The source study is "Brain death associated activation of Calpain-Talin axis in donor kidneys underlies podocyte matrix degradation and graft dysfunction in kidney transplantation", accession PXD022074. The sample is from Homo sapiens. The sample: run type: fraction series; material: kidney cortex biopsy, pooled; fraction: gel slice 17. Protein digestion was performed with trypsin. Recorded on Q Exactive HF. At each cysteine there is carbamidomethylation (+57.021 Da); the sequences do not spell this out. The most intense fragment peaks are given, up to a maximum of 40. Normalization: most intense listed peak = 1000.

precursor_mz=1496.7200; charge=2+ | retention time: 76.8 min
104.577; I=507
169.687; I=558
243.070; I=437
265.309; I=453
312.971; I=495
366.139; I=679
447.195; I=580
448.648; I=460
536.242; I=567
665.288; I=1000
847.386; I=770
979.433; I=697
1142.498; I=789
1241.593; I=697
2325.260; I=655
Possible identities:
1) [Delta:H(2)C(2)]-DHSVAESLNYVASWNMSMLQTQDLVK: 0.40
2) something unlisted: 0.60
Neutral mass: 2991.425 Da
Peaks accounted for: b3 (366.14), b5 (536.24), b6 (665.29), b9 (979.43), b10 (1142.50), b11 (1241.59), b4-H2O (447.20), b8-H2O (847.39)